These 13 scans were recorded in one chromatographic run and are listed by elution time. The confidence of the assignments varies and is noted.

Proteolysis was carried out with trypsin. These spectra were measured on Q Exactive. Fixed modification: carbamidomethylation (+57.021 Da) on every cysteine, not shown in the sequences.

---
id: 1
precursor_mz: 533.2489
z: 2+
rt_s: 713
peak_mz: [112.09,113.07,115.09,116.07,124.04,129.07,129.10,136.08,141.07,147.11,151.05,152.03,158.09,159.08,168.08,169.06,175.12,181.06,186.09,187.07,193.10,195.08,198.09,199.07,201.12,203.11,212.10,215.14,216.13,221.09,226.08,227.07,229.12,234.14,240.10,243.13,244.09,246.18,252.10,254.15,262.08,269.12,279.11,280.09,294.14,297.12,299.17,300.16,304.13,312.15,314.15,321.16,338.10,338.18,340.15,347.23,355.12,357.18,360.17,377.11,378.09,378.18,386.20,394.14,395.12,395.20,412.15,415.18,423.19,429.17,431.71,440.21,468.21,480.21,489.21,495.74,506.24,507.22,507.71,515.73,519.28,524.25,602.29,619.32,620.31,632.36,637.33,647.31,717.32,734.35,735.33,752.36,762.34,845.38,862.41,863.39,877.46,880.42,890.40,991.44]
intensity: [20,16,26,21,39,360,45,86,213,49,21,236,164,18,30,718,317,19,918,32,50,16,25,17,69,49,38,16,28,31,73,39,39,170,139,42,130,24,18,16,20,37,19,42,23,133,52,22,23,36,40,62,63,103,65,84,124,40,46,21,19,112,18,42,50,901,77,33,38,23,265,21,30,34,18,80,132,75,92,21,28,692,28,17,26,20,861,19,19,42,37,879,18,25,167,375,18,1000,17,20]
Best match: GQQDLEGYR (prob. 99%)
Bonds covered: 7 of 8 | Order taken from the database: G1-Q2
Ion assignments:
ion	m/z
immonium R-NH3	112.09
immonium Y	136.08
a2	158.09
internal-EG-CO	159.08
b2-H2O	168.08
b2-NH3	169.06
y1	175.12
b2	186.09
internal-EG	187.07
internal-GY-CO	193.10
internal-DL-CO	201.12
internal-LE-CO	215.14
internal-GY	221.09
internal-DL	229.12
internal-LE	243.13
internal-QD	244.09
b3-NH3	297.12
internal-LEG	300.16
b3	314.15
y2-NH3	321.16
y2	338.18
internal-QDL	357.18
y3-NH3	378.18
y3	395.20
b4-NH3	412.15
internal-DLEG	415.18
b4	429.17
y7-H2O²⁺	431.71
y8-H2O²⁺	495.74
y4-H2O	506.24
y4-NH3	507.22
y4	524.25
y5-H2O	619.32
y5-NH3	620.31
y5	637.33
y6-H2O	734.35
y6-NH3	735.33
y6	752.36
y7-H2O	862.41
y7-NH3	863.39
y7	880.42
y8-NH3	991.44

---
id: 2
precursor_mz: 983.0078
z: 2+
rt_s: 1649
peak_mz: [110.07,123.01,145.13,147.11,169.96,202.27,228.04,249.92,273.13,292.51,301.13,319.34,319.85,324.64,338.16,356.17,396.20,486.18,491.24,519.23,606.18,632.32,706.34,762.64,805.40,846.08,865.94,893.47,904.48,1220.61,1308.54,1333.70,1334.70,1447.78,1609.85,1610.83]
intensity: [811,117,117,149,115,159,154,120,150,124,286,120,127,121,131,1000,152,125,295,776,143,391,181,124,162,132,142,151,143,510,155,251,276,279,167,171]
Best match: FAHYIITSQVVNSADTAK (prob. 90%)
Bonds covered: 8 of 17 | Order taken from the database: F1-H3, T7-Q9, N12-A17
Ion assignments:
ion	m/z
immonium H	110.07
y1	147.11
internal-HY-CO	273.13
internal-HY	301.13
b3-H2O	338.16
b3	356.17
a4	491.24
b4	519.23
b5	632.32
y7	706.34
y8	805.40
y9	904.48
y12	1220.61
y13	1333.70
y13 isotope	1334.70
y15	1609.85

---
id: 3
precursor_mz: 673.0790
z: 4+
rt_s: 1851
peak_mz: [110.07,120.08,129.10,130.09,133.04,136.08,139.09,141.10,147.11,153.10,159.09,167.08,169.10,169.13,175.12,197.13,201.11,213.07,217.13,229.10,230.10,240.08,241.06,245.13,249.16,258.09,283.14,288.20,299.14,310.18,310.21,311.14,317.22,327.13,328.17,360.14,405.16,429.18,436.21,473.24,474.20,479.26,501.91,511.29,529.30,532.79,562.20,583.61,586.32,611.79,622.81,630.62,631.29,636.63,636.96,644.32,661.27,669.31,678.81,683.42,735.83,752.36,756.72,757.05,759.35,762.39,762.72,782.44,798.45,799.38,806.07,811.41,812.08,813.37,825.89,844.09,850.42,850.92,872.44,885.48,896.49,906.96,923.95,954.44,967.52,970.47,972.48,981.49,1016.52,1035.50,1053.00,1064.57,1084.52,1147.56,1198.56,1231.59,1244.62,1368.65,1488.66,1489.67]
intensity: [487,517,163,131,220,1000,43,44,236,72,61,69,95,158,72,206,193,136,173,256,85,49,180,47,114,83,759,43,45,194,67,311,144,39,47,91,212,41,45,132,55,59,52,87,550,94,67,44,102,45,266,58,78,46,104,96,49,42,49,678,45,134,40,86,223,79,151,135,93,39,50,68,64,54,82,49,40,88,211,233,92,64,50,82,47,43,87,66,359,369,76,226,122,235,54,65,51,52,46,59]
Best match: CPFPSRPDNGFVNHPANPVLYYK (prob. 99%)
Bonds covered: 11 of 22 | Order taken from the database: C1-P2, P4-N13, P18-V19
Ion assignments:
ion	m/z
immonium H	110.07
immonium F	120.08
y1-H2O	129.10
y1-NH3	130.09
a1	133.04
immonium Y	136.08
y1	147.11
a2	230.10
b2-H2O	240.08
b2	258.09
y2	310.18
internal-PVL	310.21
b3	405.16
y3	473.24
internal-PANPV	479.26
y9²⁺	532.79
y4	586.32
b17³⁺	636.63
b17³⁺ isotope	636.96
b12-H2O²⁺	678.81
b13-H2O²⁺	735.83
y20³⁺	762.39
y20³⁺ isotope	762.72
y6	782.44
y21³⁺	811.41
b14²⁺	813.37
y7	896.49
b17²⁺	954.44
y8	967.52
y9	1064.57
b13	1488.66
b13 isotope	1489.67
Likely co-fragmented peptide: VPMMSDPQAVLR [z=2] - y1 175.12, b2 197.13, y2 288.20, b3 328.17, b6 661.27, y6 683.42, y7 798.45, y8 885.48, y9 1016.52, y10 1147.56, y11 1244.62

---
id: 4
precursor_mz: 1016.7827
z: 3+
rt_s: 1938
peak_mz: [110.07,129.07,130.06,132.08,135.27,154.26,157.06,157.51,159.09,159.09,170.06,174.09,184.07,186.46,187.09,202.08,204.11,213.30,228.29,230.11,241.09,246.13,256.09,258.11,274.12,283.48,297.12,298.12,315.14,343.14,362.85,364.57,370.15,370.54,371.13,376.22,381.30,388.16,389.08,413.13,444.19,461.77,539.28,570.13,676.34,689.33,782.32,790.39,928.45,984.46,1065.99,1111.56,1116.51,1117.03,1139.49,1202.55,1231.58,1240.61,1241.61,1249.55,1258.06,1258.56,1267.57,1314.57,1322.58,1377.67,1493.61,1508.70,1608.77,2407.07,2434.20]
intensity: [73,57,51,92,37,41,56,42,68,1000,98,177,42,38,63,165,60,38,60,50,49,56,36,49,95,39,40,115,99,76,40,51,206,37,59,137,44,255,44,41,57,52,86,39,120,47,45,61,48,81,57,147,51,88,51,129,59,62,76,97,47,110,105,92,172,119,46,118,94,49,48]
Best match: NSWQEGDTYTCVVMHEALHNHYTQK (prob. 99%)
Bonds covered: 14 of 24 | Order taken from the database: N1-S2, Q4-E5, G6-D7, T10-V13, A17-H19, T23-K25
Ion assignments:
ion	m/z
immonium H	110.07
immonium W	159.09
a2	174.09
b2-H2O	184.07
b2	202.08
internal-TQ	230.11
internal-SW-CO	246.13
internal-QE	258.11
internal-SW	274.12
internal-WQ	315.14
b3-H2O	370.15
b3-NH3	371.13
y3	376.22
b3	388.16
internal-WQE	444.19
y4	539.28
y5	676.34
y11²⁺	689.33
y6	790.39
y16²⁺	984.46
y17²⁺	1065.99
y9	1111.56
y18²⁺	1116.51
y20²⁺	1202.55
y10	1240.61
y10 isotope	1241.61
y21-H2O²⁺	1258.06
y21-NH3²⁺	1258.56
y22-NH3²⁺	1322.58
y11	1377.67
y12	1508.70

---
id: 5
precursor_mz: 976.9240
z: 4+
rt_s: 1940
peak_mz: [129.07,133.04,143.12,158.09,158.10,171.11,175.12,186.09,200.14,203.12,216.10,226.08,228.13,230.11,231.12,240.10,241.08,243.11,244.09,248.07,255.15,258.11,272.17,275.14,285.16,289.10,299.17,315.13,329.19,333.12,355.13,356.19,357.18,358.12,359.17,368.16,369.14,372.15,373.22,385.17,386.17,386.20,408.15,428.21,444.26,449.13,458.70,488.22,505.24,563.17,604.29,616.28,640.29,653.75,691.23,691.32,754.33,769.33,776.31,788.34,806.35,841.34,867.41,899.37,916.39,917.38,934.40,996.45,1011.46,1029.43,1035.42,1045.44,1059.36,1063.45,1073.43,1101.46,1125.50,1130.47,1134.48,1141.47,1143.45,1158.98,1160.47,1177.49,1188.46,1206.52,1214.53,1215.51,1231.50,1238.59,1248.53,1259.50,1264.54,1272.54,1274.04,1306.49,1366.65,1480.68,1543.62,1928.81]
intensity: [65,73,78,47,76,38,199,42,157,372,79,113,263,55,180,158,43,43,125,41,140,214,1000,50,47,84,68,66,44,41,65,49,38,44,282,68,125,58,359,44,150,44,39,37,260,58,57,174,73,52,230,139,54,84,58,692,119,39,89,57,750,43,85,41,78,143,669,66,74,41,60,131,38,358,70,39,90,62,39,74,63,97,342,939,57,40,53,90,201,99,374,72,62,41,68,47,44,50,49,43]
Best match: MVQEQCCQNQLEELHCATGINLANEQDSCATPR (prob. 99%)
Bonds covered: 21 of 32 | Order taken from the database: M1-V2, C7-Q10, L11-T18
Ion assignments:
ion	m/z
immonium C(cam)	133.04
internal-GI-CO	143.12
y1-NH3	158.09
internal-GI	171.11
y1	175.12
internal-AN	186.09
internal-VQ-CO	200.14
a2	203.12
internal-NE-CO	216.10
internal-NE-H2O	226.08
internal-VQ	228.13
internal-ATG	230.11
b2	231.12
internal-QE-H2O	240.10
internal-QN	243.11
internal-NE	244.09
internal-SC	248.07
y2-NH3	255.15
internal-QE	258.11
y2	272.17
internal-GIN	285.16
internal-QC	289.10
internal-NLA	299.17
internal-ANE	315.13
internal-CAT	333.12
y3-NH3	356.19
internal-VQE	357.18
b3	359.17
internal-QEQ-H2O	368.16
internal-NEQ	372.15
y3	373.22
internal-QEQ	386.17
internal-TGIN	386.20
internal-LANE	428.21
y4	444.26
internal-QCC	449.13
y8-H2O²⁺	458.70
b4	488.22
internal-CCQN	563.17
y5	604.29
b5	616.28
y6	691.32
b6	776.31
y7-H2O	788.34
y7	806.35
y8-H2O	916.39
y8-NH3	917.38
y8	934.40
b16-H2O²⁺	1035.42
y9-H2O	1045.44
y9	1063.45
b18²⁺	1130.47
b19²⁺	1158.98
y10-NH3	1160.47
y10	1177.49
b20-H2O²⁺	1206.52
b20²⁺	1215.51
y11-NH3	1231.50
y11	1248.53
b21²⁺	1272.54
b10	1306.49

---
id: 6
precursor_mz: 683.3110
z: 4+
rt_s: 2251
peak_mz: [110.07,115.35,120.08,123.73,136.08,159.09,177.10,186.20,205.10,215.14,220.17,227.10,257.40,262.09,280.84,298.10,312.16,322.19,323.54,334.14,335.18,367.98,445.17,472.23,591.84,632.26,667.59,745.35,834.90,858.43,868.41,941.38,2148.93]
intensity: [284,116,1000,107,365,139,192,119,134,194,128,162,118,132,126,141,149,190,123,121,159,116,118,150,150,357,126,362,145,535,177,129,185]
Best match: LSYTCEEGFEISENNVIICHMGK (prob. 60%)
Ion assignments:
ion	m/z
immonium H	110.07
immonium F	120.08
immonium Y	136.08
internal-GF-CO	177.10
internal-GF	205.10
internal-TC	262.09
internal-CH	298.10
internal-EGF	334.14
y3	335.18
internal-SENN	445.17
y4	472.23
y5	632.26
y6	745.35
y7	858.43

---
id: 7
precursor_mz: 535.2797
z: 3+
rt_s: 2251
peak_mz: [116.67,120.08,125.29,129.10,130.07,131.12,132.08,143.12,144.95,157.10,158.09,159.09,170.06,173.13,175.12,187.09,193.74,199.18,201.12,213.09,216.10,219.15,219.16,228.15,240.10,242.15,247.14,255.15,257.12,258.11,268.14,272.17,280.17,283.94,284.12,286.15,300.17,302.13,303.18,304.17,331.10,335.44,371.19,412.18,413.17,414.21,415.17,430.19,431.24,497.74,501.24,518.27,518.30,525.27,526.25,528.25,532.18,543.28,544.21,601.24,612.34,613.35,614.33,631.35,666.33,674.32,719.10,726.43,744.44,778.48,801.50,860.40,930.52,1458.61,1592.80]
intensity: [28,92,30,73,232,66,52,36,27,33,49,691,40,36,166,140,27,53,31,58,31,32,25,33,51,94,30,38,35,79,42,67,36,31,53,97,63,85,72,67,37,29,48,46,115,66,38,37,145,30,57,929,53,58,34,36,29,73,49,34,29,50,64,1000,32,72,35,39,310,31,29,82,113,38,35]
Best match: LQETAMWLLSQQR (prob. 99%)
Bonds covered: 10 of 12 | Order taken from the database: L1-Q2, T4-A5
Ion assignments:
ion	m/z
y1-NH3	158.09
immonium W	159.09
internal-LS-CO	173.13
y1	175.12
internal-LS	201.12
internal-SQ	216.10
internal-QE-H2O	240.10
b2	242.15
internal-QQ	257.12
internal-QE	258.11
internal-WL-CO	272.17
internal-ETA-H2O	284.12
y2-NH3	286.15
internal-WL	300.17
internal-ETA	302.13
y2	303.18
b3	371.19
y3-NH3	414.21
internal-QETA	430.19
y3	431.24
y4-NH3	501.24
y4	518.27
b5-H2O	525.27
b5-NH3	526.25
b5	543.28
y5-H2O	613.35
y5-NH3	614.33
y5	631.35
b6	674.32
y6-H2O	726.43
y6	744.44
b7	860.40
y7	930.52

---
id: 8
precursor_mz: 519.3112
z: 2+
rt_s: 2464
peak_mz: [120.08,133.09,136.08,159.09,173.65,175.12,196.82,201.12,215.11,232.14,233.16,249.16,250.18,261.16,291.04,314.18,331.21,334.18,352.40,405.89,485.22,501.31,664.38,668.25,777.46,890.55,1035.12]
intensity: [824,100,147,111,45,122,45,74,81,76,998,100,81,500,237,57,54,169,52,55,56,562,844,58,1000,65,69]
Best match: FLLYGLVGR (prob. 99%)
Bonds covered: 7 of 8 | Order taken from the database: G5-L6
Ion assignments:
ion	m/z
immonium F	120.08
immonium Y	136.08
y1	175.12
y2-NH3	215.11
y2	232.14
a2	233.16
b2	261.16
y3-NH3	314.18
y3	331.21
internal-LYG	334.18
y5	501.31
y6	664.38
y7	777.46
y8	890.55

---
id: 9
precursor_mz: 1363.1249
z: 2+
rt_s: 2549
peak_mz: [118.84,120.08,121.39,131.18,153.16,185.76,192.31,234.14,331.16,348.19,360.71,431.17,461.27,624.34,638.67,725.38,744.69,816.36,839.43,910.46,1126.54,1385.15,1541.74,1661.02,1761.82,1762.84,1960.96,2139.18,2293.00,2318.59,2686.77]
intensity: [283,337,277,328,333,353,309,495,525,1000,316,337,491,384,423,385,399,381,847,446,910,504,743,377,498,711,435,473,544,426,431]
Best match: GGVEGSFGSWGYSGSLASEANTYLNSK (prob. 90%)
Bonds covered: 10 of 26 | Order taken from the database: G1-W10, G11-Y12, S13-A17, S18-E19, S26-K27
Ion assignments:
ion	m/z
immonium F	120.08
y2	234.14
y3-NH3	331.16
y3	348.19
y4	461.27
y5	624.34
y6	725.38
y7	839.43
y8	910.46
y10	1126.54
y15	1541.74
y17	1761.82

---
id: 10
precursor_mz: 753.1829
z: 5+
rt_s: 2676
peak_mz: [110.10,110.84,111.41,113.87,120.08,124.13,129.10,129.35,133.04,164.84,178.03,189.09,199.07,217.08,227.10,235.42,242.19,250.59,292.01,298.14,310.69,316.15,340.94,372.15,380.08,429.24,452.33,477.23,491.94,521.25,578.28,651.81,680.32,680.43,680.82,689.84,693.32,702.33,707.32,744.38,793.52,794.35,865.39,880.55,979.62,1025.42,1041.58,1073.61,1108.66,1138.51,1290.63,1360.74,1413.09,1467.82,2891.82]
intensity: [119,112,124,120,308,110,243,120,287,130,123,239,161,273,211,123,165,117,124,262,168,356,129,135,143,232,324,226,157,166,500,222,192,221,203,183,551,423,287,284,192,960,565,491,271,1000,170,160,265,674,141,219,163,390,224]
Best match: DTVIKPLLVEPEGIEREETFNTLLCASETGGSEK (prob. 90%)
Bonds covered: 13 of 33 | Order taken from the database: D1-T2, K5-L8, P11-L23, G30-K34
Ion assignments:
ion	m/z
immonium F	120.08
y1-H2O	129.10
immonium C(cam)	133.04
a2	189.09
b2-H2O	199.07
b2	217.08
internal-EP	227.10
internal-IK	242.19
b3-H2O	298.14
b3	316.15
b4	429.24
internal-IKPL	452.33
y5	477.23
y6	578.28
y7	707.32
y8	794.35
y9	865.39
b8	880.55
b9	979.62
y10	1025.42
b10	1108.66
y11	1138.51
b24-NH3²⁺	1360.74

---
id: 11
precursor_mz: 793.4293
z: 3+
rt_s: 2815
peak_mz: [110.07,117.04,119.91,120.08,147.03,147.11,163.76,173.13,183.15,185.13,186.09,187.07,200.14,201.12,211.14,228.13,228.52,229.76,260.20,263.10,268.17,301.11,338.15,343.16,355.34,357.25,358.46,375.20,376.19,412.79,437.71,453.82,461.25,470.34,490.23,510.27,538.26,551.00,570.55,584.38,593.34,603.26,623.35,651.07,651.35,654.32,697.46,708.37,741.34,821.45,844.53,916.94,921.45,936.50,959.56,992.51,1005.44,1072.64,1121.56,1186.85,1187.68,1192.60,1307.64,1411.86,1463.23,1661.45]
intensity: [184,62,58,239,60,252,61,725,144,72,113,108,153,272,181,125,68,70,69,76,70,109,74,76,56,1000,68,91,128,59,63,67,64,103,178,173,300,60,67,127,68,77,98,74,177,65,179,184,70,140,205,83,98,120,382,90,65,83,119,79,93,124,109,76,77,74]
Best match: SIEAHIGINGEANLDFLNIPLK (prob. 99%)
Bonds covered: 17 of 21 | Order taken from the database: S1-I2, E3-H5, N9-G10
Ion assignments:
ion	m/z
immonium H	110.07
immonium F	120.08
y1	147.11
a2	173.13
internal-IP-CO	183.15
internal-AN	186.09
internal-GE	187.07
internal-IN-CO	200.14
b2	201.12
internal-IP	211.14
internal-IN	228.13
y2	260.20
internal-DF	263.10
internal-NGE	301.11
internal-EAH	338.15
internal-NLD	343.16
y3	357.25
internal-FLN	375.20
internal-LDF	376.19
y4	470.34
internal-NLDF	490.23
a5	510.27
b5	538.26
y5	584.38
a6	623.35
b6	651.35
y6	697.46
b7	708.37
b8	821.45
y7	844.53
y8	959.56
b10	992.51
y9	1072.64
b11	1121.56
b12	1192.60

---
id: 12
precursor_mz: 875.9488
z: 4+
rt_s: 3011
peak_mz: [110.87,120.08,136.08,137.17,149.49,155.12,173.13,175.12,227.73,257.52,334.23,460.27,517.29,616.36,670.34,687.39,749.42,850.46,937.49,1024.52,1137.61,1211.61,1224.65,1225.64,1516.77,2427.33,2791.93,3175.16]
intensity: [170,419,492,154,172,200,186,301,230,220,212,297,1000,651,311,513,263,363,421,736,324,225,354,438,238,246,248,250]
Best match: ESGPSLVKPSQTLSLTCTVSGFSLSSYAVGWVR (prob. 90%)
Bonds covered: 11 of 32 | Order taken from the database: E1-V7, K8-F22, W31-V32
Ion assignments:
ion	m/z
immonium F	120.08
immonium Y	136.08
y1	175.12
y3	460.27
y4	517.29
y5	616.36
b7	670.34
y6	687.39
y7	850.46
y8	937.49
y9	1024.52
y10	1137.61
y11	1224.65
y11 isotope	1225.64

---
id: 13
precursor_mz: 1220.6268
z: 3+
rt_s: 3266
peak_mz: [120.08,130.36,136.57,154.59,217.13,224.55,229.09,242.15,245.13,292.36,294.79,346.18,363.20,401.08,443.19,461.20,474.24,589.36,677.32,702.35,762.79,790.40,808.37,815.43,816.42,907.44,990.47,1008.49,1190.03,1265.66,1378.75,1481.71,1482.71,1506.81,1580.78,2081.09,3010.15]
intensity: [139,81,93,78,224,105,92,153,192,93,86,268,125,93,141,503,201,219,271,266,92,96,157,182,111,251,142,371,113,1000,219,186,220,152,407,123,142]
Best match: NNQNSIHVTPTFQVPFTDLQIPSYTLDLSEIK (prob. 90%)
Bonds covered: 10 of 31 | Order taken from the database: Q3-H7, P10-Q13, P15-L19, P22-D27, L28-K32
Ion assignments:
ion	m/z
immonium F	120.08
internal-PF-CO	217.13
b2	229.09
internal-LQ	242.15
internal-PF	245.13
internal-PTF	346.18
internal-PFTD	461.20
internal-PTFQ	474.24
y5	589.36
internal-PSYTLD	677.32
internal-PFTDLQ	702.35
b7	808.37
b8	907.44
b9-H2O	990.47
b9	1008.49
y11	1265.66
y12	1378.75
b13	1481.71
b13 isotope	1482.71
y13	1506.81
b14	1580.78